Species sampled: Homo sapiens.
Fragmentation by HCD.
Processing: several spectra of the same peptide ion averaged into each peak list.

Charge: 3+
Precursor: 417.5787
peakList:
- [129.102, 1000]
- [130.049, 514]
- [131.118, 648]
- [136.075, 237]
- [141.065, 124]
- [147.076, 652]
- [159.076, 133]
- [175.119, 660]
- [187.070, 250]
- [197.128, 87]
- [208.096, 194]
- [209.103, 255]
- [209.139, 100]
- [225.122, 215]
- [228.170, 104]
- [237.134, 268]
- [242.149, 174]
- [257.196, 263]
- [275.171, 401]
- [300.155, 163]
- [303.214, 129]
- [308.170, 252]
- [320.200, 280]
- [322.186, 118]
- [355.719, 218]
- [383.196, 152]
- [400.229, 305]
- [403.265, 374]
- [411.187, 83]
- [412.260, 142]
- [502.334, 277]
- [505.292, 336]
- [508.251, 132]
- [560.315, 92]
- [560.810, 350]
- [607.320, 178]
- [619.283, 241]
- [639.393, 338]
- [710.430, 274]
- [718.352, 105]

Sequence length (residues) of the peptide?
11 amino acid residues.

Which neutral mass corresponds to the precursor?
Computed: 1249.714 Da. Method: (m/z − 1.00728) × 3.

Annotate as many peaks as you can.
147.076 [y1+]; 130.049 [y1-NH3+]; 275.171 [y2+]; 403.265 [y3+]; 560.810 [y10-NH3++]; 639.393 [y5+]; 505.292 [y9++]; 320.200 [y5++]; 502.334 [y4+]; 710.430 [y6+]; 237.134 [internal HV]; 257.196 [internal KK]; 209.103 [internal AH]; 308.170 [internal AHV]; 187.070 [internal GE]; 355.719 [y6++]; 225.122 [b2-NH3+]; 242.149 [b2+]; 300.155 [internal GEI]; 412.260 [y7++]; 159.076 [internal GE-CO]; 322.186 [internal IAH]; 228.170 [internal VK]; 209.139 [internal HV-CO]; 560.315 [y10-H2O++]; 411.187 [b4-NH3+]

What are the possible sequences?
* LQGEIAHVKKQ: confident, 99%

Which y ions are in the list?
y1, y2, y3, y4, y5, y6, y7 and y9.

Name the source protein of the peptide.
Keratin, type II cytoskeletal 2 epidermal (KRT2, P35908), residues 406 to 416.

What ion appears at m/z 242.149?
You are looking at b2+ at m/z 242.149, which corresponds to the first 2 residues (LQ), charge 1+.

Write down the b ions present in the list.
b2.